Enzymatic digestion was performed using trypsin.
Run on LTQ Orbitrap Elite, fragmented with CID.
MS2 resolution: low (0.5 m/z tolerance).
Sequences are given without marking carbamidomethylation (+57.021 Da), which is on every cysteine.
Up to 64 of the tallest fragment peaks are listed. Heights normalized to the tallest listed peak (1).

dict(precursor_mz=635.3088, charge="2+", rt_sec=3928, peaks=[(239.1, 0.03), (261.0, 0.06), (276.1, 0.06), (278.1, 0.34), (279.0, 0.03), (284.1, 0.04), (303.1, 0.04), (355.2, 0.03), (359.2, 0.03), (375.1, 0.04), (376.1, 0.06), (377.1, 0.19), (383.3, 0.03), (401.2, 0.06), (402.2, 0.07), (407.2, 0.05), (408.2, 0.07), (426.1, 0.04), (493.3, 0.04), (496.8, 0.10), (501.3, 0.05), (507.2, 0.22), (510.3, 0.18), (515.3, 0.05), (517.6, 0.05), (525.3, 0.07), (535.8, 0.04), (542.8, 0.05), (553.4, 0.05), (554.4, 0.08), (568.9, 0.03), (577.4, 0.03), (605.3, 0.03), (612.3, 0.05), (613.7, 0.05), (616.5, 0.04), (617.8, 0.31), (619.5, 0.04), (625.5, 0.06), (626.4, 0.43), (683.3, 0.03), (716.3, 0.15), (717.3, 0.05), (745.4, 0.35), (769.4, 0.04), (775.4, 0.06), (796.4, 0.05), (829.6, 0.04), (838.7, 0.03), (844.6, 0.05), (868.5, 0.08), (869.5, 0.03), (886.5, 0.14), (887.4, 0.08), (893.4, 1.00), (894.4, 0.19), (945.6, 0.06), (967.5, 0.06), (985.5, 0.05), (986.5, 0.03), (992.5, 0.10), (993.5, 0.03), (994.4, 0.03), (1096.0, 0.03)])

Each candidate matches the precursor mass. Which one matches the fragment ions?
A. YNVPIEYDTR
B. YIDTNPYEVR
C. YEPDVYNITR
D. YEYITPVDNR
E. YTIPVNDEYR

Answer: A
Matches among the b and y ions: 13 for A, 5 for B, 5 for C, 4 for D and 2 for E.

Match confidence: 99%
Identified fragments: 276.1 y2+, 683.3 y5+, 796.4 y6+, 893.4 y7+, 992.5 y8+, 496.8 y8++, 278.1 b2+, 377.1 b3+, 716.3 b6+, 994.4 b8+, 261.0 b2-NH3+, 359.2 b3-H2O+, 626.4 parent-H2O++, 717.3 b6+ iso1, 894.4 y7+ iso1, 993.5 y8+ iso1